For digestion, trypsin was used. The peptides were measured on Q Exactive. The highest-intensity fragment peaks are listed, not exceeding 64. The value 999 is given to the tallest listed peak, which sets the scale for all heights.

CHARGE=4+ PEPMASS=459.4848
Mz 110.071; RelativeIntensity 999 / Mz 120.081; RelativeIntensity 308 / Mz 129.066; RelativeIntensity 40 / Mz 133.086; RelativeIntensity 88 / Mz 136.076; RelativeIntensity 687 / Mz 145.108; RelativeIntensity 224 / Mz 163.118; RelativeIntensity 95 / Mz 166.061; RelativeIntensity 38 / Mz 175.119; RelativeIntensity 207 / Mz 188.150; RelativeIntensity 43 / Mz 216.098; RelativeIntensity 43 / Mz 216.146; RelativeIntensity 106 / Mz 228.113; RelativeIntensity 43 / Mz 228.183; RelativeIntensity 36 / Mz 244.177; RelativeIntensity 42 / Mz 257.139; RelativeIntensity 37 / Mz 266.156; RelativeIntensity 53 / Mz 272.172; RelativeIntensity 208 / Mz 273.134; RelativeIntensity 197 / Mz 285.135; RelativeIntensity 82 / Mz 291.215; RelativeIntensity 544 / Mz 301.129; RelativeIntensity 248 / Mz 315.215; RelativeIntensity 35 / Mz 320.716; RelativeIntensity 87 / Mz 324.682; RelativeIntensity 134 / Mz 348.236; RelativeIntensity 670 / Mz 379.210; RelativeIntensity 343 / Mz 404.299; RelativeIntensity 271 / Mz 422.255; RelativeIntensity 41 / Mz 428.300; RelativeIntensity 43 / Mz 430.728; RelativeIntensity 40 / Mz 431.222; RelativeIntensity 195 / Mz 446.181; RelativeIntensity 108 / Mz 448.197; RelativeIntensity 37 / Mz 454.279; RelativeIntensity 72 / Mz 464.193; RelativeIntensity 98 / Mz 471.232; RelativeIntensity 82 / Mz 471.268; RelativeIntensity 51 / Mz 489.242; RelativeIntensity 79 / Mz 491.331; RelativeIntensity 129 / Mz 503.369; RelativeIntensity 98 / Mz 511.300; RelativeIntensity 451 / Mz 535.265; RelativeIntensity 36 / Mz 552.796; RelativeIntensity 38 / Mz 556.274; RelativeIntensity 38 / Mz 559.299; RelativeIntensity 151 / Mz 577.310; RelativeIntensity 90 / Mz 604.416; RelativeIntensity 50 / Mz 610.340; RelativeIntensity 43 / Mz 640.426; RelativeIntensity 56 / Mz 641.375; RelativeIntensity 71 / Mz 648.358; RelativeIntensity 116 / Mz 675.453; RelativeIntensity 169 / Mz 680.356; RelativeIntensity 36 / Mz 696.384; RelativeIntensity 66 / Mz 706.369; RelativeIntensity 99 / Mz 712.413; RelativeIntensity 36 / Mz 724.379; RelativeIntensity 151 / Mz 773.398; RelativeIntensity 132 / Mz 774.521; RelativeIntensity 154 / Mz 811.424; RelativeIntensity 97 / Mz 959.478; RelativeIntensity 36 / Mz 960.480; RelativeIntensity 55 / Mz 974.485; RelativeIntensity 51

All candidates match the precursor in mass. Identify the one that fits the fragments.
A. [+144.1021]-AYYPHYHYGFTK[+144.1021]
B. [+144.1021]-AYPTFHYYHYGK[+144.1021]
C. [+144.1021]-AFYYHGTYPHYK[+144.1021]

B: [+144.1021]-AYPTFHYYHYGK[+144.1021]. The counts of b and y ions that match are 3 for A, 13 for B and 3 for C.

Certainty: confident, 99%
Explained peaks: imm. H at 110.071 | imm. F at 120.081 | imm. Y at 136.076 | tag ion at 145.108 | a1 at 188.150 | b1 at 216.146 | internal FH-CO at 257.139 | internal HY-CO at 273.134 | internal FH at 285.135 | y1 at 291.215 | internal HY at 301.129 | y4++ at 324.682 | y2 at 348.236 | b2 at 379.210 | b6++ at 431.222 | internal FHY at 448.197 | internal HYY at 464.193 | y3 at 511.300 | y7++ at 556.274 | b4-H2O at 559.299 | b4 at 577.310 | y4 at 648.358 | a5 at 696.384 | b5-H2O at 706.369 | b5 at 724.379 | y5 at 811.424 | y6 at 974.485